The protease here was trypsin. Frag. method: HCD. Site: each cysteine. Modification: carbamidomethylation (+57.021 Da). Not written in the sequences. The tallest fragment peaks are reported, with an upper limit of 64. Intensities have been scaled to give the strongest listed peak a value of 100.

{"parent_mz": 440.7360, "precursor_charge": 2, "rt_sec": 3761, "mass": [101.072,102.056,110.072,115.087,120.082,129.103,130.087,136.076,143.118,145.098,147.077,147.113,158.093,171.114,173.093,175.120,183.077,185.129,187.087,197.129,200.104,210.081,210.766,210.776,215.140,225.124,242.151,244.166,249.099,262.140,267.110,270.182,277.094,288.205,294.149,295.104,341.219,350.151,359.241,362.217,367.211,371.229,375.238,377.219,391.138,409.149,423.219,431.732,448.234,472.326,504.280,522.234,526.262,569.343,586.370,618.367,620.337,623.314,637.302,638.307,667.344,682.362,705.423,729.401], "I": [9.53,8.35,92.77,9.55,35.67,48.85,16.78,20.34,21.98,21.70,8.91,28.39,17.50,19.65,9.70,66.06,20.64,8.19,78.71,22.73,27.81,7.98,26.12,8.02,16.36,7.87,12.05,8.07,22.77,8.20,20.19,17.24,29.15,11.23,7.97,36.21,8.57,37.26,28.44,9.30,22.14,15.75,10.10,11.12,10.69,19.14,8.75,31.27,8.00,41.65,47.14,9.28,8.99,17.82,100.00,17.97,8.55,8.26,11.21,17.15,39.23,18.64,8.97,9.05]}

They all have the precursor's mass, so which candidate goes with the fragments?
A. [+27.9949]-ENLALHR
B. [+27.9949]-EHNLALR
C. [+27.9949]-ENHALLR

Candidate B. Tally of matched b and y ions: 2 for A, 9 for B and 5 for C.

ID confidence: fairly confident
Peaks accounted for:
175.120 y1
288.205 y2
359.241 y3
472.326 y4
586.370 y5
362.217 y6²⁺
295.104 b2
409.149 b3
522.234 b4
158.093 y1-NH3
569.343 y5-NH3
277.094 b2-H2O
391.138 b3-H2O
267.110 a2
431.732 precursor-H2O²⁺
102.056 E immonium
110.072 H immonium